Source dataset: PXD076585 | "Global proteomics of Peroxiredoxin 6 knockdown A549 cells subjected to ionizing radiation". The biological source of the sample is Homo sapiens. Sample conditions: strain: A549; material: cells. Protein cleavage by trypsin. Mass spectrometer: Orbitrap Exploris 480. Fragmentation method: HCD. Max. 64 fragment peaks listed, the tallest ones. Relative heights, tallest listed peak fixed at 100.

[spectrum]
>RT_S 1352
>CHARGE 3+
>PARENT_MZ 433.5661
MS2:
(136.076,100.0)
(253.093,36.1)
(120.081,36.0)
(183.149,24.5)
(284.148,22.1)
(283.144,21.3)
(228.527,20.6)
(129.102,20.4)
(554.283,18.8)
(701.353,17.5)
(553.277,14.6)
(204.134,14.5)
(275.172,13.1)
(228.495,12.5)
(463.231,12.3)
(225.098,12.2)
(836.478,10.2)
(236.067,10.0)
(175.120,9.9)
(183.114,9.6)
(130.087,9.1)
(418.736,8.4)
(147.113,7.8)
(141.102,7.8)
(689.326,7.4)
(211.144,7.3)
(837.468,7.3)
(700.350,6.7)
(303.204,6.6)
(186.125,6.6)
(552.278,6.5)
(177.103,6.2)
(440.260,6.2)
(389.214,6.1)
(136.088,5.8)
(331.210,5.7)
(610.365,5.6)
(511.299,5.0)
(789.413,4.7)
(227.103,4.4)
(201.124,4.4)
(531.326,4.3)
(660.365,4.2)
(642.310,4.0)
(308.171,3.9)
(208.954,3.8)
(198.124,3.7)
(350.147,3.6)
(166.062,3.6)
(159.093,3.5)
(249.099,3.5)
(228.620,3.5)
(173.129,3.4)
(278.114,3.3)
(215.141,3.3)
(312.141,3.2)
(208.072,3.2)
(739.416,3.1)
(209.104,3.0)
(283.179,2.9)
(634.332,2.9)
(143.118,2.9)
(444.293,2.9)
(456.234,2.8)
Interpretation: DHPLPEVAH(cam)VK
Confidence: weak
Other possibilities: DHPLPEVAHVK(cam), very weak
These differ only in where the modification sits.
Neutral mass: 1297.676 Da
Labelled peaks, assuming the first: 147.113 = y1 +K, 440.260 = y3 +H(cam)V, 511.299 = y4 +A, 610.365 = y5 +V, 739.416 = y6 +E, 418.736 = y7 2+ +P, 253.093 = b2 +DH, 350.147 = b3 +P, 463.231 = b4 +L, 689.326 = b6 +PE, 129.102 = y1-H2O, 130.087 = y1-NH3, 225.098 = a2